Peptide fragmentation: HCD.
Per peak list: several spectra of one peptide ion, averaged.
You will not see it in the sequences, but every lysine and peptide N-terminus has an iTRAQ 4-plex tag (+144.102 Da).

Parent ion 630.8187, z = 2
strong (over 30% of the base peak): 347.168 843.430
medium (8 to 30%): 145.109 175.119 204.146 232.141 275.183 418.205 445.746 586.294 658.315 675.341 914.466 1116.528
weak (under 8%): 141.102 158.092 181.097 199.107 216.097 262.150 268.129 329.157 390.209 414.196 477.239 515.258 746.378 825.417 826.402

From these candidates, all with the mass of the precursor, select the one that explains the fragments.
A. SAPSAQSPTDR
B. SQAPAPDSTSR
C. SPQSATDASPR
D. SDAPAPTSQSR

Answer: D
b and y ions that find a matching peak: 3 for A, 4 for B, 3 for C and 13 for D.

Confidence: 0.99
Ions assigned: 175.119 y1, 262.150 y2, 390.209 y3, 477.239 y4, 675.341 y6, 746.378 y7, 843.430 y8, 914.466 y9, 232.141 b1, 347.168 b2, 418.205 b3, 515.258 b4, 586.294 b5, 158.092 y1-NH3, 658.315 y6-NH3, 825.417 y8-H2O, 826.402 y8-NH3, 329.157 b2-H2O, 204.146 a1, 181.097 int. PT-H2O, 199.107 int. PT, 216.097 int. SQ, 414.196 int. PTSQ, 145.109 intact tag